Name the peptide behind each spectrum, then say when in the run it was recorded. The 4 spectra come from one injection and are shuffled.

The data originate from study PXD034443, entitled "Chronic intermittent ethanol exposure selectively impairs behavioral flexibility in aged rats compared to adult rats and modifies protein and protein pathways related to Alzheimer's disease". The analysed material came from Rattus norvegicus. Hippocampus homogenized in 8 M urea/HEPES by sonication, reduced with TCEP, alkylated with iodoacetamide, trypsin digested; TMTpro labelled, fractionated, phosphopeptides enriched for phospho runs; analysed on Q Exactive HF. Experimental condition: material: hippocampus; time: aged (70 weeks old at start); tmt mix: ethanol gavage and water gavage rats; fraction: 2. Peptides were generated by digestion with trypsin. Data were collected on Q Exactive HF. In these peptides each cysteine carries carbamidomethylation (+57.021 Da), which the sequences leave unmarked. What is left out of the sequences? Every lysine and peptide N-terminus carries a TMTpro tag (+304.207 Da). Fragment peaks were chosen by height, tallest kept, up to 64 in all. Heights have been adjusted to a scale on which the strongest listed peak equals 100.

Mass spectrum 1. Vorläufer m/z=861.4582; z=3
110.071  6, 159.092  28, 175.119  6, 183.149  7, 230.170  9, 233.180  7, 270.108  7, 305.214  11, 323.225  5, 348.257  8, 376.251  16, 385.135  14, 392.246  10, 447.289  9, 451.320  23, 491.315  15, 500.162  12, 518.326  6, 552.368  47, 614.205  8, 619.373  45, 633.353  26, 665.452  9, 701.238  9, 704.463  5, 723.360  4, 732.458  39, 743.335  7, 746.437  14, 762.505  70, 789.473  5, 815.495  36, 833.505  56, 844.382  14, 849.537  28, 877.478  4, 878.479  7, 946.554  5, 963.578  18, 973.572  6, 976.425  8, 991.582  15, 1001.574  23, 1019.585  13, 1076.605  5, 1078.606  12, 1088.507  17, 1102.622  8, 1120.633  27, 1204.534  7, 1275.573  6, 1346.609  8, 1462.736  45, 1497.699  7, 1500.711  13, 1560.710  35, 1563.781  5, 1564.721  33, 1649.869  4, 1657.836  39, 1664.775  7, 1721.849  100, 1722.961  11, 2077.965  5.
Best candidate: SVQLTWTPGDDN[+0.9840]NSPITK 0.95
Matched peaks:
762.505 y(4)
833.505 b(5)
552.368 y(2)
619.373 b(3)
1462.736 y(11)
732.458 b(4)
815.495 b(5)-H2O
159.092 imm(W)
849.537 y(5)
1120.633 b(7)
1001.574 b(6)-H2O
451.320 y(1)
963.578 y(6)
491.315 b(2)
385.135 int. PGDD
1019.585 b(6)
1078.606 y(7)
500.162 int. PGDDN[+0.9840]
305.214 whole tag
392.246 b(1)
665.452 y(3)
1102.622 b(7)-H2O
614.205 int. PGDDN[+0.9840]N
270.108 int. PGD
704.463 a(4)
1563.781 y(12)
946.554 y(6)-NH3
723.360 y(11)-NH3 2+
RT: 79.6 min

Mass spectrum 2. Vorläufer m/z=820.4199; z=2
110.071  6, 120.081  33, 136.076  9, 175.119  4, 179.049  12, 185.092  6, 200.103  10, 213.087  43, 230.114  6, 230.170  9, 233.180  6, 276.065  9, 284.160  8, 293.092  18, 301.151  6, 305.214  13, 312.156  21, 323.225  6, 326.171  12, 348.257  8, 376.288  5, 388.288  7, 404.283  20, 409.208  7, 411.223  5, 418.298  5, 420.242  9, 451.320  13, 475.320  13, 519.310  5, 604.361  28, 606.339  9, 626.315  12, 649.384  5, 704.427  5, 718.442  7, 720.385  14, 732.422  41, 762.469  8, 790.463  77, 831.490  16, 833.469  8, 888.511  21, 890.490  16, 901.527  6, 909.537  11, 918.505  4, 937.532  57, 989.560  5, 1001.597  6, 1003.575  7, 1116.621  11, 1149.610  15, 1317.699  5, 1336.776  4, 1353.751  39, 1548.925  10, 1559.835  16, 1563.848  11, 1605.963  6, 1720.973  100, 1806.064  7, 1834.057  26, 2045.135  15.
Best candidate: DVSALFPDVVNC 0.99
Matched peaks:
790.463 b(5)
937.532 b(6)
120.081 imm(F)
312.156 int. PDV
293.092 y(2)
1149.610 b(8)
305.214 whole tag
179.049 y(1)
909.537 a(6)
276.065 y(2)-NH3
606.339 b(3)
420.242 b(1)
762.469 a(5)
519.310 b(2)
411.223 int. PDVV
RT: 99.6 min

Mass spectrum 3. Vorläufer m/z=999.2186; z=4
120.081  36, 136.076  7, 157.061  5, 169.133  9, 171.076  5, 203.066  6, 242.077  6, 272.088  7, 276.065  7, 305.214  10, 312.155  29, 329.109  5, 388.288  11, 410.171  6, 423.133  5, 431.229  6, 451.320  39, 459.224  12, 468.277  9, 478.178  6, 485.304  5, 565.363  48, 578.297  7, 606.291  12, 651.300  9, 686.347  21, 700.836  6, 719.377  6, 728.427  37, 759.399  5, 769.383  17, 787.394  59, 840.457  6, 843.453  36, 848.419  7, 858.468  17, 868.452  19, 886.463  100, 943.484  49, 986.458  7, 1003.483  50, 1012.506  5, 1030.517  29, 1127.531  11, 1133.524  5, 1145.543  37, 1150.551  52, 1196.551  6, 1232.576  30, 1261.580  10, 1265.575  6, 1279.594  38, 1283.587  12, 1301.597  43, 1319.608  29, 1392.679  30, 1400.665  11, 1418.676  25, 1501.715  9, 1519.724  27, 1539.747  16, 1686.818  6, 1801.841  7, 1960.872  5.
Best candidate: YW[+31.9898]TVGSDSSVTSSSDTPVDFFLEFCDYNK 0.90
Matched peaks:
886.463 b(4)
787.394 b(3)
1150.551 y(6)
1003.483 y(5)
943.484 b(5)
565.363 y(2)
1301.597 b(9)-H2O
451.320 y(1)
1279.594 y(7)
728.427 y(3)
1145.543 b(7)
120.081 imm(F)
843.453 y(4)
1232.576 b(8)
1392.679 y(8)
1030.517 b(6)
1319.608 b(9)
312.155 int. PVD
1519.724 b(11)
1418.676 b(10)
686.347 b(2)
868.452 b(4)-H2O
769.383 b(3)-H2O
858.468 a(4)
1539.747 y(9)
606.291 int. PVDFF
459.224 int. PVDF
1127.531 b(7)-H2O
1400.665 b(10)-H2O
305.214 whole tag
1261.580 y(7)-H2O
1501.715 b(11)-H2O
468.277 b(1)
136.076 imm(Y)
986.458 y(5)-NH3
276.065 int. CD
1801.841 y(11)
410.171 int. DFF
1686.818 y(10)
719.377 int. PVDFFL
203.066 int. SD
759.399 a(3)
1012.506 b(6)-H2O
423.133 int. FCD
1133.524 y(6)-NH3
RT: 103.7 min

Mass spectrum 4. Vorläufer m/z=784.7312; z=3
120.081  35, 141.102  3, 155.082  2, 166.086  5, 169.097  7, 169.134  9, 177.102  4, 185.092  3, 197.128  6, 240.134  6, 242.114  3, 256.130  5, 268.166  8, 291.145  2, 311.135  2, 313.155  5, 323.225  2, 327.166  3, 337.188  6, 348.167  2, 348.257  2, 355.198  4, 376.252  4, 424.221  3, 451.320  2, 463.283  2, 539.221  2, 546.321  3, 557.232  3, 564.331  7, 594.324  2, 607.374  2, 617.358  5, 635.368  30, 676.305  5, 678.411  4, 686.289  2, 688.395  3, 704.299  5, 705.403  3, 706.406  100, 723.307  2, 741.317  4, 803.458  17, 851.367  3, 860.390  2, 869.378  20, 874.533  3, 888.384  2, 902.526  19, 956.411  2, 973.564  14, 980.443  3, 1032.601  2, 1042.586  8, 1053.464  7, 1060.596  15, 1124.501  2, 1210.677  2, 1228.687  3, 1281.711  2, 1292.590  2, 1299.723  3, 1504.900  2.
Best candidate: ASTAAPVASPAAPSPGSSGGGGFF 0.99
Matched peaks:
706.406 b(5)
120.081 imm(F)
635.368 b(4)
869.378 y(10)
902.526 b(7)
803.458 b(6)
1060.596 b(9)
973.564 b(8)
169.134 int. PV-CO
1042.586 b(9)-H2O
268.166 int. APV
564.331 b(3)
169.097 int. AP
1053.464 y(12)
240.134 int. AAP
197.128 int. PV
337.188 int. PAAP
617.358 b(4)-H2O
166.086 y(1)
256.130 int. ASP
313.155 y(2)
678.411 a(5)
355.198 int. PVAS
376.252 b(1)
851.367 y(10)-H2O
141.102 int. AP-CO
1228.687 b(11)
424.221 int. PAAPS
874.533 a(7)
185.092 int. SP
327.166 int. ASPA
242.114 int. SPG
1299.723 b(12)
688.395 b(5)-H2O
546.321 b(3)-H2O
607.374 a(4)
1032.601 a(9)
463.283 b(2)
1292.590 y(15)
1281.711 b(12)-H2O
348.257 a(1)
1124.501 y(13)
1210.677 b(11)-H2O
155.082 int. PG
956.411 y(11)
RT: 84.6 min